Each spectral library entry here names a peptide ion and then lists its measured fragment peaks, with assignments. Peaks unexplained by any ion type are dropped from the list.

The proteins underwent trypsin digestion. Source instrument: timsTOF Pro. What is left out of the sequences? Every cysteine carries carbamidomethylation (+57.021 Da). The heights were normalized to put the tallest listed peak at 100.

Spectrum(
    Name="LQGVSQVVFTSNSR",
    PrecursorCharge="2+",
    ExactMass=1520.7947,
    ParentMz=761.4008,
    MZ=[299.168, 370.240, 398.238, 463.222, 564.270, 596.304, 613.329, 684.396, 694.376, 711.337, 712.395, 810.404, 909.476, 1037.531, 1106.554, 1124.565, 1223.622, 1280.651, 1408.711],
    intensity=[23, 14, 8, 13, 36, 8, 18, 9, 12, 96, 21, 93, 38, 25, 8, 100, 9, 56, 27],
    ion=["b3", "a4", "b4", "y4", "y5", "b6-NH3", "b6", "a7", "b7-H2O", "y6", "b7", "y7", "y8", "y9", "y10-H2O", "y10", "y11", "y12", "y13"]
)
Reliability: 99%